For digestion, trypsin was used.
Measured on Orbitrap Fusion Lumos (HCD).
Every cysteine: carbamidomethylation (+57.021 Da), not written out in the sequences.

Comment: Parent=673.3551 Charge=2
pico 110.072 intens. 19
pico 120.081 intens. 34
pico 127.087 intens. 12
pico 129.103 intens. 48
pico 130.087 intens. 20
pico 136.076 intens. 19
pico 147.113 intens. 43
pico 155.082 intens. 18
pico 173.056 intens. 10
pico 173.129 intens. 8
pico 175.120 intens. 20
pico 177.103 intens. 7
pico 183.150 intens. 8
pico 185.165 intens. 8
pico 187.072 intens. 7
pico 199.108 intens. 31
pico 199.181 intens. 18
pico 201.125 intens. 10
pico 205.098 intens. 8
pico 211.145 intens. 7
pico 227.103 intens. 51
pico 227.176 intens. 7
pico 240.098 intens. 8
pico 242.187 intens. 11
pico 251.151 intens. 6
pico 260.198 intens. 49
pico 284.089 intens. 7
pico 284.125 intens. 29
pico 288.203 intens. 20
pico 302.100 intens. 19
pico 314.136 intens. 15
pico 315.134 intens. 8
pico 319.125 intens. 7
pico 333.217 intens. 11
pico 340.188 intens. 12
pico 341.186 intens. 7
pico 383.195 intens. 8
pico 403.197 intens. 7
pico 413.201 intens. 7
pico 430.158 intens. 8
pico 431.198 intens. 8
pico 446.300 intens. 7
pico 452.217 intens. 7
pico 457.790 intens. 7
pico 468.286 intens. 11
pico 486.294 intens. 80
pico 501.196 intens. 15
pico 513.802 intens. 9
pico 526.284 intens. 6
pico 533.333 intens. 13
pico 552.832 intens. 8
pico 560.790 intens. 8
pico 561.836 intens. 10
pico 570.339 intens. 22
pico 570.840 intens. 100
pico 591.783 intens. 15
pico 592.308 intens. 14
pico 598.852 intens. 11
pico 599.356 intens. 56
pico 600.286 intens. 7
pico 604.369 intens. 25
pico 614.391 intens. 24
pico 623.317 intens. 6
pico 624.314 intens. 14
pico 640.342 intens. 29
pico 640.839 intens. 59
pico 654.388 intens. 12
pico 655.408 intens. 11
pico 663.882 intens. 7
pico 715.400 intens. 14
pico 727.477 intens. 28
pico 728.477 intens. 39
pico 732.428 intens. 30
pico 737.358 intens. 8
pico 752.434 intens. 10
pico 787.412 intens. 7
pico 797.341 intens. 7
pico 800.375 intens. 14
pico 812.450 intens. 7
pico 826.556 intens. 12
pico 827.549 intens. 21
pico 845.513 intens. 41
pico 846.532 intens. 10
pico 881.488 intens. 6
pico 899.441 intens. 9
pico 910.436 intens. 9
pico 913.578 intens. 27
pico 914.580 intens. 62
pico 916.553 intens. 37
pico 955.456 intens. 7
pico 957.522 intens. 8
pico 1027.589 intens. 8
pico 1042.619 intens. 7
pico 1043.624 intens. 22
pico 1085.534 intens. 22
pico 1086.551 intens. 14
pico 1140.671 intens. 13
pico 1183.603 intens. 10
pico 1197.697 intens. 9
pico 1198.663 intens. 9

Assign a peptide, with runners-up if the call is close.
DGEQALQASLSVK, secure, 99%

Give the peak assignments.
* 129.103 = y1-18
* 130.087 = y1-17
* 147.113 = y1
* 173.056 = b2
* 284.089 = b3-18
* 302.100 = b3
* 333.217 = y3
* 430.158 = b4
* 446.300 = y4
* 501.196 = b5
* 513.802 = y10-18^2+
* 533.333 = y5
* 604.369 = y6
* 715.400 = y7-17
* 732.428 = y7
* 845.513 = y8
* 916.553 = y9
* 1027.589 = y10-17
Looks chimeric with: FGPESVLKPELK [z=2] - b2 205.098, y2 260.198, b4 431.198, y4 486.294, y5 614.391, y6 727.477, y8 913.578, y9 1042.619